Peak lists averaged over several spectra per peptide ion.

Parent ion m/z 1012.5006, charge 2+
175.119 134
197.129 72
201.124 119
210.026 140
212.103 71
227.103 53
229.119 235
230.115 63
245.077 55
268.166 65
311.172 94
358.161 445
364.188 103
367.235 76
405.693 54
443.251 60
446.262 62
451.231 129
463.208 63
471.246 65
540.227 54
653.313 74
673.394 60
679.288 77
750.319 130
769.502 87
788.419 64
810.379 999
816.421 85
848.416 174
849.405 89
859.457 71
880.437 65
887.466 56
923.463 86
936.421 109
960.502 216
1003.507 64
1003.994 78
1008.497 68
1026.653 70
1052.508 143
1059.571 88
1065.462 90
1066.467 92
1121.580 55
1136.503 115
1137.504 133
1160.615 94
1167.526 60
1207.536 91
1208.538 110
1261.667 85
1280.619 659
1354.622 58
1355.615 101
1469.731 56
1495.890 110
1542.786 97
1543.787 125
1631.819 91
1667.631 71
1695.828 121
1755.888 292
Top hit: QTVPEGYQLQQVLM(+15.99)MSR
Confidence in the match: 60%
Not ruled out: QTVPEGYQLQQVLMM(+15.99)SR (confidence 40%)
These differ only in where the modification sits.
Annotated peaks under the best match: 175.119 [y1] | 212.103 [b2-H2O] | 230.115 [b2] | 311.172 [b3-H2O] | 540.227 [y4] | 653.313 [y5] | 816.421 [y14-CH4SO(2+)] | 848.416 [y14(2+)] | 880.437 [y7] | 1003.507 [precursor-H2O(2+)] | 1003.994 [precursor-NH3(2+)] | 1008.497 [y8] | 1121.580 [y9] | 1469.731 [y12] | 1631.819 [b14] | 1695.828 [y14]

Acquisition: The sample was taken from Escherichia coli. Precursors were fragmented using HCD.